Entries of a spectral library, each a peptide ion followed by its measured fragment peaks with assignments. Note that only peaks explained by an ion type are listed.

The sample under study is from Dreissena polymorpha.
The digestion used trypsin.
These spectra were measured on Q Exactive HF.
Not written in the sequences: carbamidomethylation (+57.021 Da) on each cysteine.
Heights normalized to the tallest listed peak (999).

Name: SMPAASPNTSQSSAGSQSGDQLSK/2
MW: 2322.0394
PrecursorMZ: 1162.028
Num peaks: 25
169.096 462 internal PA
191.084 122 a2
234.144 204 y2
240.134 693 internal PAA
313.150 154 internal PNT
327.166 725 internal PAAS
369.157 170 b4-H2O
400.182 101 internal SPNT
440.192 153 b5-H2O
475.288 397 y4
647.333 192 y6
734.368 389 y7
845.399 116 y8-NH3
881.398 155 y18-NH3++
889.921 303 y18++
949.461 193 y9
1006.482 637 y10
1052.992 388 y22++
1077.516 506 y11
1164.545 599 y12
1251.581 585 y13
1379.654 118 y14
1466.672 372 y15
1567.719 355 y16
1778.816 999 y18
Certainty: very high

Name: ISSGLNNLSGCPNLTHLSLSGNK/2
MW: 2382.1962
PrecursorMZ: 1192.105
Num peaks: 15
318.178 215 y3
342.174 181 internal LNN
405.208 233 y4
605.326 653 y6
669.325 185 b7-NH3
686.346 186 b7
718.411 200 y7
799.423 133 b8
855.466 586 y8
956.516 401 y9
1280.702 999 y12
1497.728 687 y14
1584.783 842 y15
1697.836 200 y16
1925.947 176 y18
Certainty: very high

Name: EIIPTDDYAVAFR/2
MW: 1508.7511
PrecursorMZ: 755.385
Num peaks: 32
120.081 114 imm. F
136.076 76 imm. Y
143.118 49 internal AV-CO
171.113 164 internal AV
175.119 96 y1
181.097 12 internal PT-H2O
191.118 23 internal AF-CO
199.107 88 internal PT
215.139 683 a2
219.113 24 internal AF
225.123 102 b2-H2O
242.149 32 internal AVA
243.134 531 b2
296.125 14 internal PTD-H2O
314.134 57 internal PTD
322.189 13 y2
356.220 13 b3
393.226 90 y3
429.161 94 internal PTDD
492.294 58 y4
563.330 108 y5
577.777 167 y10++
592.226 24 internal PTDDY
663.264 41 internal PTDDYA
726.394 274 y6
841.422 155 y7
956.447 243 y8
1039.496 14 y9-H2O
1057.494 252 y9
1136.538 40 y10-H2O
1154.547 999 y10
1267.645 55 y11
Certainty: very high

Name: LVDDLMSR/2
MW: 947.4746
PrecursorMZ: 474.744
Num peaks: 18
72.081 299 imm. V
86.097 999 imm. L/I
88.040 12 imm. D
104.053 13 imm. M
158.092 38 y1-NH3
175.119 141 y1
185.165 626 a2
213.159 100 b2
229.118 17 internal DL
245.125 46 y2-NH3
262.152 37 y2
344.145 70 internal DDL
376.163 21 y3-NH3
393.187 34 y3
506.275 236 y4
621.300 147 y5
736.329 470 y6
835.394 99 y7
Certainty: very high

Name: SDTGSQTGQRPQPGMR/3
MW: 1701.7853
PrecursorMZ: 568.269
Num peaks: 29
131.081 141 internal TG-CO
158.092 39 y1-NH3
159.076 143 internal TG
175.071 313 a2
175.119 358 y1
203.066 423 b2
216.098 47 internal SQ
226.118 50 internal PQ
304.113 43 b3
421.226 124 y7++
460.233 208 y4
485.257 57 y8++
513.766 478 y9++
564.291 667 y10++
619.316 97 y11-H2O++
619.811 207 y11-NH3++
628.321 343 y11++
663.325 39 y12-NH3++
671.839 475 y12++
685.346 466 y6
691.341 57 y13-H2O++
691.837 135 y13-NH3++
700.346 999 y13++
741.864 54 y14-H2O++
750.871 779 y14++
808.381 46 y15++
824.417 39 y7-NH3
1009.504 58 y9-NH3
1110.542 55 y10-NH3
Certainty: very high

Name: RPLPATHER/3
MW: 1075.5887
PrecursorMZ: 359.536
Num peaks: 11
86.097 441 imm. L/I
110.072 683 imm. H
175.119 497 y1
221.113 136 y3++
254.162 134 b2
304.162 215 y2
339.253 144 a3
367.245 999 b3
441.221 485 y3
542.263 140 y4
613.311 140 y5
Certainty: very high